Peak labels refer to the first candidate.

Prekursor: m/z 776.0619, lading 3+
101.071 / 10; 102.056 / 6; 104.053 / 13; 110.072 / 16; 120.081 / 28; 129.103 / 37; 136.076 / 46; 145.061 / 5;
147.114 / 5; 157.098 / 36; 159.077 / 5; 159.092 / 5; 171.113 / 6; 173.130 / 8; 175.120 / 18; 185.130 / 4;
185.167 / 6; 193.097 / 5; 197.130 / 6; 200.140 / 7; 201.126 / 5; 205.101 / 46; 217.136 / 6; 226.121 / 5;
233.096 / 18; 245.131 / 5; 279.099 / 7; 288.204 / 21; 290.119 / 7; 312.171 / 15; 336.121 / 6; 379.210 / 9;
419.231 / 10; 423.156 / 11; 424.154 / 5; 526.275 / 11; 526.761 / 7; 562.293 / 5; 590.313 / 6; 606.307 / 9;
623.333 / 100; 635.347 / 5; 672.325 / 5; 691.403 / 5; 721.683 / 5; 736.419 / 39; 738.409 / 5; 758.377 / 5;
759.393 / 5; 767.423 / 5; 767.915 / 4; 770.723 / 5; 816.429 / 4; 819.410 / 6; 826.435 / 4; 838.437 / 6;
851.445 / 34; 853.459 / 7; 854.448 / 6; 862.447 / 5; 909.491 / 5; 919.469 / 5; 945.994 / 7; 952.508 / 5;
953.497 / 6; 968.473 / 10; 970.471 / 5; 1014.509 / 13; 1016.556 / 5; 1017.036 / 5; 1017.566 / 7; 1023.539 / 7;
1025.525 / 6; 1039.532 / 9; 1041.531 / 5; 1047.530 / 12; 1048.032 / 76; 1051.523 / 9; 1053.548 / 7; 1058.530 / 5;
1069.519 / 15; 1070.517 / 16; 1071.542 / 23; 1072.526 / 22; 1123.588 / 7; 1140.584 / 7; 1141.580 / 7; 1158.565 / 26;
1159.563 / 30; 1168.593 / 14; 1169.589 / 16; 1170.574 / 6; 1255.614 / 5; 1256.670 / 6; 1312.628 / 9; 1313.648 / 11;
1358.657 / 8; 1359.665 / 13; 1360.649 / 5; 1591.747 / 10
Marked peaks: 175.120 (y1), 379.210 (y3), 526.275 (y4), 623.333 (y5), 312.171 (y5(2+)), 736.419 (y6), 851.445 (y7), 1014.509 (y8), 1071.542 (y9), 1158.565 (y10), 1047.530 (y18(2+)), 233.096 (b2), 290.119 (b3), 968.473 (b8), 1069.519 (b9), 1168.593 (b10), 1255.614 (b11), 1312.628 (b12), 606.307 (y5-NH3), 1051.523 (b9-H2O), 205.101 (a2), 1041.531 (a9), 145.061 (int. SG), 173.130 (int. TV-CO), 201.126 (int. TV), 217.136 (int. PF-CO), 245.131 (int. PF), 279.099 (int. YD), 336.121 (int. GYD), 423.156 (int. SGYD), 104.053 (immonium M), 120.081 (immonium F), 136.076 (immonium Y), 1070.517 (b9 isotope), 1159.563 (y10 isotope), 1169.589 (b10 isotope)
Peptide call: TMGFIRFDTVSGYDLPFGFR (confidence 0.90)
PTMs: none
Molecular formula: C109H156N26O29S
Matched intensity: 54%
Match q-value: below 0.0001
Protein match: Uncharacterized protein (DVU_1604, Q72BN1)
Location: 157-176
Protein's organism: Nitratidesulfovibrio vulgaris
Observed mass: 2325.164 Da
Stretches of unproven order: T1-M2, F4-D8, G18-F19

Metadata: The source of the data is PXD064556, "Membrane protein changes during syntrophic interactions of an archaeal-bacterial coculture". Species listed for the study: Nitratidesulfovibrio vulgaris str. Hildenborough and Methanococcus maripaludis S2. Recorded for this sample: material: whole cells; medium: CCMA medium, anaerobic, 37 °C; time: stationary phase. Proteins were digested with trypsin. How were the spectra acquired? On Orbitrap Exploris 480, using HCD.